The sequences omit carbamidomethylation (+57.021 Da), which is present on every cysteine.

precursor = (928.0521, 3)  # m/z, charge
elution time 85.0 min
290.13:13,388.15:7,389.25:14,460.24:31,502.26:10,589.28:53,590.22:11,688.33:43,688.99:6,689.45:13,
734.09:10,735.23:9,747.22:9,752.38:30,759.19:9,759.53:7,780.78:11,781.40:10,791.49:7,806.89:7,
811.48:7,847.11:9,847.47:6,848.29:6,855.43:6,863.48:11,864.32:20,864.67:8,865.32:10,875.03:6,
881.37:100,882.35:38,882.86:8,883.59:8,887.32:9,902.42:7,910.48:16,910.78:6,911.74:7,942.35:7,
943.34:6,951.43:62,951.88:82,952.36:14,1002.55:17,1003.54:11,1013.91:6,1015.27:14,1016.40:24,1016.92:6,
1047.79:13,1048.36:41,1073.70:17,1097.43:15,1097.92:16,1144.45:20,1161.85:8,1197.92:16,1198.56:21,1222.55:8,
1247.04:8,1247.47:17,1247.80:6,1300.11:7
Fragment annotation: 290.13 y2 | 389.25 y3 | 460.24 y4 | 688.33 y6 | 759.53 y7 | 887.32 y8 | 1002.55 y9 | 1144.45 y11 | 780.78 y15++ | 951.88 y18++ | 1016.40 y19++ | 388.15 b4 | 502.26 b5 | 881.37 b8 | 1222.55 b11 | 855.43 b16++ | 1048.36 b20++ | 1247.04 b24++ | 864.32 b8-NH3 | 688.99 b13-H2O++ | 589.28 y5 or b6 | 752.38 b7 or y14++ | 1097.43 y20++ or b21++ | 1197.92 y22++ or b23++ | 882.35 b8 iso1 | 1003.54 y9 iso1
Interpretation: SSNVNSYEPDEGDEDAADQAVEAVDR
Certainty: 99%
Competing matches: none found
Elemental formula: C111H168N32O52
Monoisotopic mass: 2781.1485 Da
Mass error: -5.1 ppm
Source protein: Uncharacterized protein (AB1Y20_009234, A0AB34K3T3)
Taxon: Prymnesium parvum
Order taken from the database: S1-V4, S6-Y7, P9-E11, G12-D15, V21-E22, D25-R26

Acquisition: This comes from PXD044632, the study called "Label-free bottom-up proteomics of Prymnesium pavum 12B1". The sample derives from Prymnesium parvum. Recorded for this sample: strain: 12B1; material: lyophilized cell pellet; extract: tryptic peptides (urea/SDS lysate). The peptides result from digestion with trypsin. Recorded with CID fragmentation (instrument: Orbitrap Fusion). Fragment tolerance: 0.5 m/z.